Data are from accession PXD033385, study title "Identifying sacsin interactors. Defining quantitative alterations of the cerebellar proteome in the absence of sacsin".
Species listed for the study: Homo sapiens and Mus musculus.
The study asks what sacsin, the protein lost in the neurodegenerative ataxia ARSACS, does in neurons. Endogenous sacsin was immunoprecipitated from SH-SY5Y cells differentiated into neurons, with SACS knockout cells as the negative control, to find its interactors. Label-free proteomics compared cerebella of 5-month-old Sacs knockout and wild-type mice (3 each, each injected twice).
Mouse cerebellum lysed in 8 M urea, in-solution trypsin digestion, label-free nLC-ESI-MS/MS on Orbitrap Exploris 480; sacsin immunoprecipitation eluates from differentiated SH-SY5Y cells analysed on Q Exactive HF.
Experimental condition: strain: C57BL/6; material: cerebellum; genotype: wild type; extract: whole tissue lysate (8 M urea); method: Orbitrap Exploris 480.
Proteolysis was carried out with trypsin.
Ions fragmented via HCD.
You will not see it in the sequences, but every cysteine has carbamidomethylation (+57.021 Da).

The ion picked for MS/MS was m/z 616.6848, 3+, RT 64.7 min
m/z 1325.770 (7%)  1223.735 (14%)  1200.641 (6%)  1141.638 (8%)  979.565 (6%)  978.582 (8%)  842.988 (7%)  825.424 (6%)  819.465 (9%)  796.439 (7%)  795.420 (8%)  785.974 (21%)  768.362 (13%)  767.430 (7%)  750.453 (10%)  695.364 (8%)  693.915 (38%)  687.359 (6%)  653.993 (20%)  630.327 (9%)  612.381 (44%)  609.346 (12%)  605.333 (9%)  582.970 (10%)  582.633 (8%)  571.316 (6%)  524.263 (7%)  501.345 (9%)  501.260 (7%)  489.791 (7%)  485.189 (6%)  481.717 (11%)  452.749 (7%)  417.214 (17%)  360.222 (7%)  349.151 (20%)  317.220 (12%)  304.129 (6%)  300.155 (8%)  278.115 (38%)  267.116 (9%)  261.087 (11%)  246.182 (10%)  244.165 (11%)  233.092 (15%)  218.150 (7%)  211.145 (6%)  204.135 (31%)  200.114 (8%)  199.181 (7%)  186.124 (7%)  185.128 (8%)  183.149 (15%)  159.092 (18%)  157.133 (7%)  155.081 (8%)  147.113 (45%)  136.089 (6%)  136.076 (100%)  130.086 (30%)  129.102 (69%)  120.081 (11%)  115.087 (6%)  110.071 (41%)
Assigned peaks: 147.113: y1 | 246.182: y2 | 360.222: y3 | 1223.735: y11 | 612.381: y11(2+) | 693.915: y12(2+) | 750.453: y13(2+) | 785.974: y14(2+) | 842.988: y15(2+) | 278.115: b2 | 349.151: b3 | 129.102: y1-18 | 130.086: y1-17 | 261.087: b2-17 | 157.133: int AL-28 | 183.149: int PL-28 | 185.128: int AL | 211.145: int PL | 136.076: imm. Y
Peptide call: YNALYPLDRLAVVNVK [very high]
PTMs: none; Molecular formula: C86H138N22O23; Calculated mass: 1847.0305 Da; Error: +1.1 ppm; Explained intensity: 53%; Cleavages seen: 8 of 15; From protein: Exocyst complex component 8 (Exoc8, Q6PGF7); Protein positions: 218-233; Order not fixed by the main ion series: P6-V13